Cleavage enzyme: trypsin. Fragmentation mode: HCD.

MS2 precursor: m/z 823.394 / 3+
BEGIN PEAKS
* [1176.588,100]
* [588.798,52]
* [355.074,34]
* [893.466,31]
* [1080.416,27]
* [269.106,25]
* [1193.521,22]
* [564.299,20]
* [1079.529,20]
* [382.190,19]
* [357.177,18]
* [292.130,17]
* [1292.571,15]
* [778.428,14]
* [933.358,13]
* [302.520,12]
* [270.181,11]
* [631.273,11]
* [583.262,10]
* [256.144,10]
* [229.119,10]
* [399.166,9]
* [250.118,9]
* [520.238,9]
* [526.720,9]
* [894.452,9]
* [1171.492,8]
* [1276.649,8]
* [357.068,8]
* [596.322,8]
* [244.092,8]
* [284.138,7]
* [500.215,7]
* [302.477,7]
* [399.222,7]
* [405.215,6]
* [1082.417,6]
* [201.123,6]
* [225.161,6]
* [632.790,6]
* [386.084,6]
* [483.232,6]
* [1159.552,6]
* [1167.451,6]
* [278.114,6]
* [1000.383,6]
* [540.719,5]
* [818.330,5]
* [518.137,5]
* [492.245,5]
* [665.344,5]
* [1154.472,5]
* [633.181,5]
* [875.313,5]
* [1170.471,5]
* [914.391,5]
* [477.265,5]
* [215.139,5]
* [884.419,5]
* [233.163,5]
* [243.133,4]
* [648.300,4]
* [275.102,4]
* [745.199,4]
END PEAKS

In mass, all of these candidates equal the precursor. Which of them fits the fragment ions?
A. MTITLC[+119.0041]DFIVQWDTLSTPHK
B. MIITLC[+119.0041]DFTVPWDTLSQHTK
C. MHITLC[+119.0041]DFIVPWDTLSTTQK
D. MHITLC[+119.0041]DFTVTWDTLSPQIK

Best fit: C
Matched b and y ions by option: 0 for A, 0 for B, 17 for C and 8 for D.

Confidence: 90%
Matched peaks: y10 (1176.588); y10 2+ (588.798); y8 (893.466); b8 (1080.416); b2 (269.106); b9 (1193.521); y5 (564.299); y9 (1079.529); b3 (382.190); b10 (1292.571); y7 (778.428); b7 (933.358); int. PW-CO (256.144); int. PWD (399.166); b5 (596.322); int. PW (284.138); int. PWDT (500.215); int. LS (201.123); b4 (483.232); y10-NH3 (1159.552); b8 2+ (540.719); b6 (818.330); y4 (477.265); int. IT (215.139)